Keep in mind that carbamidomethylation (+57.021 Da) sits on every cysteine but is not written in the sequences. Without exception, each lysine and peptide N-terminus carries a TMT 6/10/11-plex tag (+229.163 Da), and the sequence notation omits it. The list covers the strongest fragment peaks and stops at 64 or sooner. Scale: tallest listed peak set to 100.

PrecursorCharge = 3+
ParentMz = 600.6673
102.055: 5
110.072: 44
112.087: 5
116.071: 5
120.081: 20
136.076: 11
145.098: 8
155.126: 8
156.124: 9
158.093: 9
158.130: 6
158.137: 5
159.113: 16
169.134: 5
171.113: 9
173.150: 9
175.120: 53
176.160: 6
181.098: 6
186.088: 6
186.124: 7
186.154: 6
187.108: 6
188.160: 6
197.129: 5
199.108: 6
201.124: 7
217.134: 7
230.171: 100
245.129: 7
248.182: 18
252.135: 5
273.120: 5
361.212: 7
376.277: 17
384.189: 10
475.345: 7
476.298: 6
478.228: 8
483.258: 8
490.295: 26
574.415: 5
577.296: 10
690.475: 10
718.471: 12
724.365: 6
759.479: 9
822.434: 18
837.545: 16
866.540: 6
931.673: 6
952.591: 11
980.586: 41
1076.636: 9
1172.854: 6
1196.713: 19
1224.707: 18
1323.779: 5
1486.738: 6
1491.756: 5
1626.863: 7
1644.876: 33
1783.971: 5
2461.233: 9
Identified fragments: 175.120 (y1); 478.228 (y4); 577.296 (y5); 724.365 (y6); 361.212 (b1); 718.471 (b2); 490.295 (b4(2+)); 1076.636 (b5); 158.093 (y1-17); 273.120 (y2-17); 690.475 (a2); 837.545 (a3); 112.087 (imm(R-17)); 120.081 (imm(F)); 230.171 (tag ion)
Top hit: MKFNPFVTSDR
How sure: very high, 99%
Modifications: only the fixed ones; Molecular formula: C76[13C]8H132N18[15N]2O21S; Precursor error: -0.3 ppm; Observed mass: 1798.980 Da

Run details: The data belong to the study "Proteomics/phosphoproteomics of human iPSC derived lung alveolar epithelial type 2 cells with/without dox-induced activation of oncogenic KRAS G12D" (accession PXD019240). Source organism: Homo sapiens. The sample: strain: iPSC line with NKX2-1 GFP and SFTPC tdTomato reporters; material: iPSC-derived alveolar epithelial type 2 cells; genotype: doxycycline-inducible KRAS G12D in AAVS1; extract: whole proteome; tmt mix: doxycycline vs vehicle. The proteins were cleaved with trypsin. The instrument was Q Exactive HF-X. Charge deconvolution was applied to those fragments whose charge was readable.